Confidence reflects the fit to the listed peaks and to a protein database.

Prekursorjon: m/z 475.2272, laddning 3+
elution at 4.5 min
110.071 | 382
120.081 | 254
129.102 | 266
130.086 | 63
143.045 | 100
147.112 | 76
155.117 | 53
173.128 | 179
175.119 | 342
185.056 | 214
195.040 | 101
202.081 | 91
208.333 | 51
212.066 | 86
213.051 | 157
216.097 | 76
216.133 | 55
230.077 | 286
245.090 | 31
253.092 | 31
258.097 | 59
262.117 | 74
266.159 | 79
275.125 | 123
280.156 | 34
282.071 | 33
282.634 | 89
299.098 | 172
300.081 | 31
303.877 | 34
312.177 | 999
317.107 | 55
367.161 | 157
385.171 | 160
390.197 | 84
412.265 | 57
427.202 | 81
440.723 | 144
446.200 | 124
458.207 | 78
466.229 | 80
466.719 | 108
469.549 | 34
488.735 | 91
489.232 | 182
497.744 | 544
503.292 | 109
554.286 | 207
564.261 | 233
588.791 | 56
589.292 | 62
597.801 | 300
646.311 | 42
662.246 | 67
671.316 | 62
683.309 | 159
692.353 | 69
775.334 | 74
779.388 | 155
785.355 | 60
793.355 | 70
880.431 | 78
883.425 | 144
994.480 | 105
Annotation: 175.119: y1 +R, 312.177: y2 +H, 427.202: y3 +D, 564.261: y4 +H, 282.634: y4 2+, 692.353: y5 +K, 779.388: y6 +S, 390.197: y6 2+, 880.431: y7 +T, 440.723: y7 2+, 994.480: y8 +N, 497.744: y8 2+, 554.286: y9 2+ +I, 597.801: y10 2+ +S, 230.077: b2 +DN, 317.107: b3 +S, 488.735: y8-H2O 2+, 489.232: y8-NH3 2+, 588.791: y10-H2O 2+, 589.292: y10-NH3 2+, 646.311: y11-NH3 2+, 212.066: b2-H2O, 213.051: b2-NH3, 299.098: b3-H2O, 300.081: b3-NH3, 202.081: a2, 469.549: parent-NH3 3+, 216.097: NT internal, 216.133: SK internal, 253.092: HD internal, 266.159: KH internal, 110.071: imm. H
Sequences that fit:
1) DNSINTSKHDHR (near certain, 99%)
Modified residues: none
Calculated mass: 1422.6600 Da
Bond coverage: 10 of 11
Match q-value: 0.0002
Taxon: Homo sapiens
Precursor neutral mass: 1422.660 Da
Order not shown by the fragments: D1-N2

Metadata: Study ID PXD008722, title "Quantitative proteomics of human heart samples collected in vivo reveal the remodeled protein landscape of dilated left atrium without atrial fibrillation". Source organism: Homo sapiens. Experimental condition: material: right atrium biopsy; clinical group: mitral valve regurgitation; fraction: 6. Proteolysis was carried out with trypsin. Instrument: Q Exactive (fragmentation by HCD).